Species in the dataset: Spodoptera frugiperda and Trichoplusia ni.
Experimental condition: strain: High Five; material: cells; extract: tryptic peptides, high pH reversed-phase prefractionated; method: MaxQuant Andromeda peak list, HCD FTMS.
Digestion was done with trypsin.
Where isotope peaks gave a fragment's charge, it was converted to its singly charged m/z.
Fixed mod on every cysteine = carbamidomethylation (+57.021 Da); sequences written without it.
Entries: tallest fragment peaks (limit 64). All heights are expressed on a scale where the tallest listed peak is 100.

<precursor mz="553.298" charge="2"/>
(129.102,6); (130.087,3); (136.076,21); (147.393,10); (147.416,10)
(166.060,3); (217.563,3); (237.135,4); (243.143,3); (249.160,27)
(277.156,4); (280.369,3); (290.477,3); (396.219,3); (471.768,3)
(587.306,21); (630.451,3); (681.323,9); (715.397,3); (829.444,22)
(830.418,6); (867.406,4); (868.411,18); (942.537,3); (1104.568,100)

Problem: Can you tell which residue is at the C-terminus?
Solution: Lysine, written K.

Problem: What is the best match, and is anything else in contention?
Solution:
- YLNKPEVDK (firm)

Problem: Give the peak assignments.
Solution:
587.306,y5
715.397,y6
829.444,y7
942.537,y8
471.768,y8++
277.156,b2
129.102,y1-H2O
130.087,y1-NH3
249.160,a2
136.076,imm. Y